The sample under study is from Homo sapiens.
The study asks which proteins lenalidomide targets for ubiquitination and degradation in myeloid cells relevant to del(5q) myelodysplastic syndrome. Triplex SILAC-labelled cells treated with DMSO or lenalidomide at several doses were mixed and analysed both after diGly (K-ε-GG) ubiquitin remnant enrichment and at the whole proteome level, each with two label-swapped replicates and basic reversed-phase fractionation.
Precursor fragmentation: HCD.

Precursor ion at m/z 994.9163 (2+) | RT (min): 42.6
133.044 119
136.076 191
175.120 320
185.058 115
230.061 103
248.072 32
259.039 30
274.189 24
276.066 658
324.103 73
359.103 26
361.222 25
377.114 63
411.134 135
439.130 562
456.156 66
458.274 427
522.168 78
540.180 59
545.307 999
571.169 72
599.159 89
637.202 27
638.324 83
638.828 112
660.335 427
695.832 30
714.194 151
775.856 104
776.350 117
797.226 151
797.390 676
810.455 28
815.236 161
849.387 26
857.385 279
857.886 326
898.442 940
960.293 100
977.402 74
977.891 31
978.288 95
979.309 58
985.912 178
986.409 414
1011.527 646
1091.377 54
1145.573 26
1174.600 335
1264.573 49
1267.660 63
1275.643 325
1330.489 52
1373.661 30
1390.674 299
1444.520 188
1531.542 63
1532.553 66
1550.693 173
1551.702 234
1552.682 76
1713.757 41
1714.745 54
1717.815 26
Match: C[Carbamidomethyl]DYC[Carbamidomethyl]DTYLTHDSPSVR
ID confidence: near certain
Formula: C82H121N23O31S2; Precursor mass error: +7.0 ppm; Explained intensity: 91%; Cleavages seen: 14 of 15; From protein: U1 small nuclear ribonucleoprotein C (SNRPC, P09234); Species: Homo sapiens; Stretches of unproven order: C1-D2
Matched peaks:
mz,ion
545.307,y5
898.442,y8
797.390,y7
276.066,b2
1011.527,y9
439.130,b3
660.335,y6
458.274,y4
986.409,p-17^2
1174.600,y10
857.886,y14^2 iso1
1275.643,y11
175.120,y1
1390.674,y12
857.385,y14^2
1551.702,y13 iso1
136.076,imm. Y
1444.520,b11
985.912,p-18^2
1550.693,y13
815.236,b6
797.226,b6-18
714.194,b5
411.134,a3
133.044,a1
638.828,y11^2 iso1
775.856,y13^2
960.293,b7-18
978.288,b7
599.159,b4
638.324,y11^2
324.103,YC[Carbamidomethyl] internal
571.169,a4
1532.553,b12 iso1
1531.542,b12
377.114,C[Carbamidomethyl]DT internal
540.180,YC[Carbamidomethyl]DT internal
1091.377,b8
1713.757,y14
248.072,a2
1373.661,y12-17
695.832,y12^2
359.103,C[Carbamidomethyl]DT-18 internal
361.222,y3
274.189,y2